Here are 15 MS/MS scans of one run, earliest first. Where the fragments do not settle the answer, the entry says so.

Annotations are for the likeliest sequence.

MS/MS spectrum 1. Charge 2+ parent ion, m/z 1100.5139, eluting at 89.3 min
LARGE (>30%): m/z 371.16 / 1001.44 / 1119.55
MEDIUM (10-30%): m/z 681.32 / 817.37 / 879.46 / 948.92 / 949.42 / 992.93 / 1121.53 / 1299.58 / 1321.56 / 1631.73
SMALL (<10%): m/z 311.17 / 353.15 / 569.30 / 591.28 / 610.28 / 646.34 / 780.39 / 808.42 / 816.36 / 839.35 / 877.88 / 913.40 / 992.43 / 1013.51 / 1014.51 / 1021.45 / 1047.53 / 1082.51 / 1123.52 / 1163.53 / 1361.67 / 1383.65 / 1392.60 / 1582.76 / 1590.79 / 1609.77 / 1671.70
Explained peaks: 839.35 y9; 1321.56 y13; 1392.60 y14 +A; 1631.73 y17 +PAA; 569.30 b6; 808.42 b9 +PAA; 879.46 b10 +A; 1361.67 b14; 311.17 int(PAAA); 371.16 int(PGSE)
Putative IDs:
1. VVPGSEPAAAPQEQPAANSEAAS and a sodium ion in place of a proton (+21.982 Da), position not fixed by the fragments	40%
2. another sequence or form	60%

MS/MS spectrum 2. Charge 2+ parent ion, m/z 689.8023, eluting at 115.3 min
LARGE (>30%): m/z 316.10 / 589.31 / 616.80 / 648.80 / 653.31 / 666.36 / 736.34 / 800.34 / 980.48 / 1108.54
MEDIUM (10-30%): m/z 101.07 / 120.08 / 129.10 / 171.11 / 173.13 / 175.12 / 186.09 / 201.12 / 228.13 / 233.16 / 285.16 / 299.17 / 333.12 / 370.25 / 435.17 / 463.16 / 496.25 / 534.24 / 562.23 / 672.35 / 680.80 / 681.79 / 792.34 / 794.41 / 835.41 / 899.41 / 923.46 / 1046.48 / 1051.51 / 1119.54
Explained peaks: 175.12 y1 +R; 800.34 y6; 899.41 y7 +V; 1046.48 y8 +F; 186.09 b2 +QG; 333.12 b3 +M[Oxidation]; 316.10 b3-NH3; 463.16 b4-NH3; 562.23 b5-NH3; 101.07 a1; 680.80 prec-H2O++; 120.08 F immonium
Putative IDs:
1. QGM[Oxidation]FVM[Dioxidation]PFMSR	45%
2. QGM[Oxidation]FVMPFM[Dioxidation]SR	45%

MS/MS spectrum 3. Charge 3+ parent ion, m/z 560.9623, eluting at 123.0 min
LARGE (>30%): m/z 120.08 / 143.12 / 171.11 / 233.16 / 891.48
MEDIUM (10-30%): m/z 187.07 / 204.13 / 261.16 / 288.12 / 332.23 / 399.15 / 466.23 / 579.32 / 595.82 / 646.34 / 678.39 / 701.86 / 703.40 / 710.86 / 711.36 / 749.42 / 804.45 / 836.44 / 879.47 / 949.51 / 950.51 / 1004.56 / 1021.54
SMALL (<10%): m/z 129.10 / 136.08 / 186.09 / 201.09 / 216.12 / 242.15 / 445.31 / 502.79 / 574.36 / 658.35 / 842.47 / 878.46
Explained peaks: 332.23 y2 +K[Carbamidomethyl]K; 445.31 y3 +L; 574.36 y4 +E; 703.40 y5 +E; 804.45 y6 +T; 891.48 y7 +S; 1004.56 y8 +L; 502.79 y8++; 595.82 y10++ +GE; 646.34 y11++ +T; 710.86 y12++ +E; 261.16 b2 +FL; 129.10 y1-H2O; 701.86 y12-H2O++; 233.16 a2; 187.07 int(GE); 288.12 int(ETG); 120.08 F immonium; 711.36 y12++ isotope
Putative IDs:
1. FLETGELSTEELK[Carbamidomethyl]K	45%
2. FLETGELSTEELKK[Carbamidomethyl]	25%
3. another sequence or form	30%

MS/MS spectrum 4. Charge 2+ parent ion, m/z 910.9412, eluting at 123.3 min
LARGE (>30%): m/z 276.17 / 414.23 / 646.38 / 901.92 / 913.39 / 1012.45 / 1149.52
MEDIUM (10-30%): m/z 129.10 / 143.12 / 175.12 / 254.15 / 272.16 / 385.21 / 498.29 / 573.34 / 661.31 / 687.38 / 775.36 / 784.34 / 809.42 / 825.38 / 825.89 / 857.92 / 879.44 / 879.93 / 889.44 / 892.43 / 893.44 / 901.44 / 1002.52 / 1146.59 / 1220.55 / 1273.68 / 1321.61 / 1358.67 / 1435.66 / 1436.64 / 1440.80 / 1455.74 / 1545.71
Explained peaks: 175.12 y1 +R; 276.17 y2 +T; 784.34 y6; 913.39 y7 +E; 1012.45 y8 +V; 1149.52 y9 +H; 1220.55 y10 +A; 1321.61 y11 +T; 661.31 y11++; 1436.64 y12 +N[Deamidated]; 775.36 y13++ +I; 825.89 y14++ +T; 272.16 b3 +GIT; 809.42 b8; 1545.71 b14; 254.15 b3-H2O; 143.12 a2; 901.92 prec-H2O++
Putative IDs:
1. GITIN[Deamidated]TAHVEYETDTR	90%

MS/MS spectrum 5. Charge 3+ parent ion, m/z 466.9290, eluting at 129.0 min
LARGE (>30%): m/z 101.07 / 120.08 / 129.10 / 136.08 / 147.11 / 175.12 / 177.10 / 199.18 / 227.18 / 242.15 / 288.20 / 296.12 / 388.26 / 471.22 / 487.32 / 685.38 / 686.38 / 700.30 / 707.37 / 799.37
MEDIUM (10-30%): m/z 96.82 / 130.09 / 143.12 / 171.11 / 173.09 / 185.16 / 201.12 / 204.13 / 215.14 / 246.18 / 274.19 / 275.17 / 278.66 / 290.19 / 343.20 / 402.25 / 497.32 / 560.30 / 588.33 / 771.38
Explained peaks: 147.11 y1 +K; 246.18 y2 +V; 388.26 y4 +AA; 487.32 y5 +V; 700.30 b6; 799.37 b7 +V; 129.10 y1-H2O; 130.09 y1-NH3; 771.38 a7; 242.15 int(VAA); 136.08 Y immonium
Putative IDs:
1. [Carbamidomethyl]-YAHVGDVIVAAVK	35%
2. YAH[Carbamidomethyl]VGDVIVAAVK	25%
3. YAHVGD[Carbamidomethyl]VIVAAVK	10%
4. another sequence or form	30%

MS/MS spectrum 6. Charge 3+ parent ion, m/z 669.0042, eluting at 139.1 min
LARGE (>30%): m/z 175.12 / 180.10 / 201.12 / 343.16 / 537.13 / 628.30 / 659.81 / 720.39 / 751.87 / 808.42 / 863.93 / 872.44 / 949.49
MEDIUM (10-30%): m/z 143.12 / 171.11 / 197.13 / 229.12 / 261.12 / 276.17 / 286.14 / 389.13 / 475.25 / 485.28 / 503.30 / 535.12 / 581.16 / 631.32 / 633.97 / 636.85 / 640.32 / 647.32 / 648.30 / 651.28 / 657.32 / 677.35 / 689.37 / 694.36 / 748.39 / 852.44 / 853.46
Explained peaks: 175.12 y1 +R; 636.85 y11++; 694.36 y12++ +D; 751.87 y13++ +D; 808.42 y14++ +L; 872.44 y15++ +Q; 261.12 b2 +LM[Oxidation]; 863.93 y15-NH3++; 197.13 b2-CH4SO
Putative IDs:
1. LM[Oxidation]QLDDLC[Carbamidomethyl]TATLGRPQR as its M+1 isotope	90%

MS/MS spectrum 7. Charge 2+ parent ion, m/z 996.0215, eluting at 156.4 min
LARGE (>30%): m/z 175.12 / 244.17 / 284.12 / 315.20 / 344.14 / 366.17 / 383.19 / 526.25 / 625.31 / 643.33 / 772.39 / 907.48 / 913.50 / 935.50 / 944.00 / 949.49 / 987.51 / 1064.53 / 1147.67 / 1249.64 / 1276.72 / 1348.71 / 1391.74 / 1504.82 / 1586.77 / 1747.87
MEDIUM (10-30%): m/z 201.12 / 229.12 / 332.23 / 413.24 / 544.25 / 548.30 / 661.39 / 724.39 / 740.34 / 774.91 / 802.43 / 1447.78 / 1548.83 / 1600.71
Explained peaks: 244.17 y2 +PK; 315.20 y3 +A; 802.43 y8; 949.49 y9 +F; 1064.53 y10 +D; 1249.64 y11 +K[Carbamidomethyl]; 1348.71 y12 +V; 1447.78 y13 +V; 724.39 y13++; 1548.83 y14 +T; 774.91 y14++; 229.12 b2 +VE; 344.14 b3 +D; 544.25 b5 +VT; 643.33 b6 +V; 1747.87 b16; 526.25 b5-H2O; 201.12 a2; 987.51 prec-NH3++
Putative IDs:
1. VEDVTVVK[Carbamidomethyl]DFGTSLEAPK	90%

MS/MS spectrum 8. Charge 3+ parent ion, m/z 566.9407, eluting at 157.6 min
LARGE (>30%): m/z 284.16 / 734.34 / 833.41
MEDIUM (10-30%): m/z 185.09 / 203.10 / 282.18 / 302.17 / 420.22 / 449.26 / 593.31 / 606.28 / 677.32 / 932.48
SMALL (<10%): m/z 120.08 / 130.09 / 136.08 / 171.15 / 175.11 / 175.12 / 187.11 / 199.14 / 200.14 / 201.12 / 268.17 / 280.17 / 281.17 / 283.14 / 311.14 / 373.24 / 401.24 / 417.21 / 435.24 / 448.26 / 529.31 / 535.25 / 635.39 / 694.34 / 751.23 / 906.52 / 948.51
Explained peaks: 175.12 y1 +R; 593.31 y10++; 694.34 y12++ +AM; 311.14 b2 +YF; 283.14 a2; 120.08 F immonium; 136.08 Y immonium
Putative IDs:
1. YFAMPPMSLEEARR as its M+1 isotope	40%
2. another sequence or form	60%

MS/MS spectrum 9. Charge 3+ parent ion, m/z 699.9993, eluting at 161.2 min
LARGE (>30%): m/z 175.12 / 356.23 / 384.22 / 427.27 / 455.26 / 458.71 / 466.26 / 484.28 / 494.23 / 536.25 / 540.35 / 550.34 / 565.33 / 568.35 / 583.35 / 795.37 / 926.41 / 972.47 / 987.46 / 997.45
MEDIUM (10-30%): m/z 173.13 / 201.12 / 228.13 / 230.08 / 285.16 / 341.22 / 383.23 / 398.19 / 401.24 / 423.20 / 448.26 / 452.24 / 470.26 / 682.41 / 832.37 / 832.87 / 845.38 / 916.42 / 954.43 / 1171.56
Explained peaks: 175.12 y1 +R; 795.37 y6; 398.19 y6++; 926.41 y7 +M; 997.45 y8 +A; 845.38 b7; 423.20 b7++; 916.42 b8 +A; 458.71 b8++; 987.46 b9 +A; 494.23 b9++
Putative IDs:
1. RMDEAIEAALAMPEHEQR as its M+1 isotope	90%

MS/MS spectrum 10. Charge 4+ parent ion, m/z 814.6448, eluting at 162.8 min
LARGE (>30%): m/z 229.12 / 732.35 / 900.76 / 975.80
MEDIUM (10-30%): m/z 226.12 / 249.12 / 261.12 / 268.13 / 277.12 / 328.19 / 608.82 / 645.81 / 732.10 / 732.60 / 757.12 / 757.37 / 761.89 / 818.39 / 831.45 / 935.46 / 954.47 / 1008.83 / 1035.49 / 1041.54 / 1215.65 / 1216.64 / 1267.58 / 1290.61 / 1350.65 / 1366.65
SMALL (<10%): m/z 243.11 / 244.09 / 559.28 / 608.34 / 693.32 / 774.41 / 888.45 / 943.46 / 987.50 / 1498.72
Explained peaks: 1035.49 y9; 1290.61 y12 +PAS; 645.81 y12++; 1350.65 y24++; 900.76 y24+++; 975.80 y26+++ +PQ; 732.10 y26++++; 1008.83 y27+++ +V; 229.12 b2 +VE; 328.19 b3 +V; 226.12 int(PQ); 249.12 int(FE-CO); 277.12 int(FE); 732.35 y26++++ isotope; 732.60 y26++++ 2nd isotope
Putative IDs:
1. VEVPQPDGSRFEEEILHPASPGSVYHM[Oxidation]TK as its M+3 isotope	25%
2. VEVPQ[Deamidated]PDGSRFEEEILHPASPGSVYHM[Oxidation]TK as its M+2 isotope	15%
3. VEVPQPDGSRFEEEILHPASP[Oxidation]GSVYHMTK as its M+3 isotope	15%
4. another sequence or form	45%

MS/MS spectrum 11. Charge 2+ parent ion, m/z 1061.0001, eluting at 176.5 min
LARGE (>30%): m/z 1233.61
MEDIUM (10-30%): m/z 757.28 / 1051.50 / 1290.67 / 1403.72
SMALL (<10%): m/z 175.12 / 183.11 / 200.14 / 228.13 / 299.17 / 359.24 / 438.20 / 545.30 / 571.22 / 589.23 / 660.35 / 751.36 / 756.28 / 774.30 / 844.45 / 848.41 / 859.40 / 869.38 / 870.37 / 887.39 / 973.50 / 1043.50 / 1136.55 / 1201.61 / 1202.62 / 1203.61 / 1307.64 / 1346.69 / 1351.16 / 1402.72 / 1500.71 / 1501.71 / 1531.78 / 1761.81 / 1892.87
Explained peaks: 175.12 y1 +R; 359.24 y3 +AI; 545.30 y5 +AD; 844.45 y8 +ALD; 973.50 y9 +E; 1136.55 y10 +Y; 1233.61 y11 +P; 1346.69 y12 +I; 1403.72 y13 +G; 1531.78 y14 +Q; 1761.81 y16 +DD; 1892.87 y17 +M; 228.13 b2 +QV; 589.23 b5 +MDD; 774.30 b7 +QG; 887.39 b8 +I; 571.22 b5-H2O; 757.28 b7-NH3; 869.38 b8-H2O; 870.37 b8-NH3; 200.14 a2; 1051.50 prec-H2O++; 299.17 int(QGI)
Putative IDs:
1. QVMDDQGIPYEALDADAIR as its M+1 isotope	99%

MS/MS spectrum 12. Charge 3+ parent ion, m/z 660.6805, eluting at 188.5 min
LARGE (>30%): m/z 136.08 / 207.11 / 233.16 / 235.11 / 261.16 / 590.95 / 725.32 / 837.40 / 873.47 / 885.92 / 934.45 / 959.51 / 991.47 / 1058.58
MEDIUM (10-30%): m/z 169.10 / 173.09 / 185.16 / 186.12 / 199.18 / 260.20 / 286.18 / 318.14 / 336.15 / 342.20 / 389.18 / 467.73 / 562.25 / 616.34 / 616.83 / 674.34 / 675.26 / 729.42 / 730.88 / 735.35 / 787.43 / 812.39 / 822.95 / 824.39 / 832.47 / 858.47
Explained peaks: 260.20 y2 +IK; 837.40 y7; 934.45 y8 +P; 467.73 y8++; 616.83 y10++ +LK[Carbamidomethyl]; 674.34 y11++ +D; 730.88 y12++ +L; 787.43 y13++ +L; 822.95 y14++ +A; 873.47 y15++ +T; 235.11 b2 +AY; 336.15 b3 +T; 318.14 b3-H2O; 389.18 b4-H2O; 207.11 a2; 173.09 int(TA); 286.18 int(TAL); 342.20 int(LLD); 675.26 int(PGDEFE); 136.08 Y immonium
Putative IDs:
1. AYTALLDLK[Carbamidomethyl]PGDEFEIK	60%
2. another sequence or form	40%

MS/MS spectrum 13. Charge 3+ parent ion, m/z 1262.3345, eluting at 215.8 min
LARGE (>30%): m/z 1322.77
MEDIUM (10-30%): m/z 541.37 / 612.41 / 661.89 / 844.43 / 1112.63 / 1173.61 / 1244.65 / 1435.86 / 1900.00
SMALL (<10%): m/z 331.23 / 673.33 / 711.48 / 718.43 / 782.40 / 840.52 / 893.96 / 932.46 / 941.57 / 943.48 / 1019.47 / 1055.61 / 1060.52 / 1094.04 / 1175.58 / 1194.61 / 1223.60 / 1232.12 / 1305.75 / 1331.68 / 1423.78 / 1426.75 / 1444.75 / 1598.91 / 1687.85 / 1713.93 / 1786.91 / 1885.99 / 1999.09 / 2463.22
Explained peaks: 331.23 y3 +IAK; 541.37 y5 +PI; 612.41 y6 +A; 711.48 y7 +V; 840.52 y8 +E; 941.57 y9 +T; 1055.61 y10 +N; 1112.63 y11 +G; 1322.77 y13 +PL; 661.89 y13++; 1435.86 y14 +L; 718.43 y14++; 1598.91 y15 +Y; 1713.93 y16 +D; 1900.00 y18 +GE; 1999.09 y19 +V; 932.46 b8; 1060.52 b9 +Q; 1173.61 b10 +L; 1244.65 b11 +A; 1331.68 b12 +S; 1444.75 b13 +L; 1687.85 b16 +GGE; 844.43 b16++; 1786.91 b17 +V; 893.96 b17++; 1885.99 b18 +V; 1094.04 b21++ +GED; 1175.58 b22++ +Y; 2463.22 b23 +L; 1232.12 b23++; 1305.75 y13-NH3; 1426.75 b13-H2O; 1223.60 b23-NH3++
Putative IDs:
1. TSNTITK[Carbamidomethyl]EQLASLGGEVVGEDYLPLGNTEVAPIIAK	40%
2. TSNTITKE[Carbamidomethyl]QLASLGGEVVGEDYLPLGNTEVAPIIAK	15%
3. [Carbamidomethyl]-TSNTITKEQLASLGGEVVGEDYLPLGNTEVAPIIAK	10%
4. another sequence or form	35%

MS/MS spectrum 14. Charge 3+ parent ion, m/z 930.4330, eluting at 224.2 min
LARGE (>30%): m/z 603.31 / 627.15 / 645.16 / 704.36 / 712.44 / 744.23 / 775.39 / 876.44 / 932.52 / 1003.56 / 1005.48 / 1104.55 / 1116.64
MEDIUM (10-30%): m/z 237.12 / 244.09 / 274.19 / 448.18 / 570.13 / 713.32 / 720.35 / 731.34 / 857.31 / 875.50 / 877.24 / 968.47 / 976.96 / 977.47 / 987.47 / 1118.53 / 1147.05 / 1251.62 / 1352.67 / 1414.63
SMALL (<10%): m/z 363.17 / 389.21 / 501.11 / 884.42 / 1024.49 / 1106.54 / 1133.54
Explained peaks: 720.35 y6; 968.47 b9; 987.47 y17-H2O++; 237.12 a2
Putative IDs:
1. TYDTFIGGLHSLYN[Deamidated]DLEEPPESYK	30%
2. TYDTFIGGLHSLYNDLEEPPESYK as its M+1 isotope	15%
3. another sequence or form	55%

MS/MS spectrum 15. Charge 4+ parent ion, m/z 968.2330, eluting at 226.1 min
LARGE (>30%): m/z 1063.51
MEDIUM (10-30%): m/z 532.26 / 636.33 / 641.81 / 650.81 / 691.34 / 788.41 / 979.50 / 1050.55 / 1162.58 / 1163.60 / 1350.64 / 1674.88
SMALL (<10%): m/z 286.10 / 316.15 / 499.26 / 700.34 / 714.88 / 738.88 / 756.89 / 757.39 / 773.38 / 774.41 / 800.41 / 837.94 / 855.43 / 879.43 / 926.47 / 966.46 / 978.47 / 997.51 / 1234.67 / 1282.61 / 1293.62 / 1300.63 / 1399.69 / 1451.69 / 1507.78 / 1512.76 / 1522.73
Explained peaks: 636.33 y6; 879.43 y8 +GW; 966.46 y9 +S; 1063.51 y10 +P; 532.26 y10++; 1162.58 y11 +V; 1293.62 y12 +M; 1350.64 y13 +G; 1451.69 y14 +T; 1522.73 y15 +A; 855.43 b8; 926.47 b9 +A; 997.51 b10 +A; 499.26 b10++; 650.81 b13++ +SDT; 1399.69 b14 +V; 700.34 b14++; 1512.76 b15 +L; 756.89 b15++; 800.41 b16++ +S; 979.50 b10-H2O; 1282.61 b13-H2O; 641.81 b13-H2O++; 691.34 b14-H2O++; 316.15 int(DTV); 757.39 b15++ isotope
Putative IDs:
1. HLSLAEGFAASDTVLSSSSLVSSVATGMVPSGWSATTTR as its M+2 isotope	90%

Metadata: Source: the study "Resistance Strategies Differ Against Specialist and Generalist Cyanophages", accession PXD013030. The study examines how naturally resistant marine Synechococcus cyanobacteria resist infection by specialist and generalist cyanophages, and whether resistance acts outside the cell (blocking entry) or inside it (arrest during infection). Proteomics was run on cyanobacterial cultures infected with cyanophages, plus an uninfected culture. Sample details: organism: Synechococcus; treatment: uninfected. Peptides were produced with trypsin as the protease. The mass spectrometer used was Q Exactive, with HCD as the fragmentation method.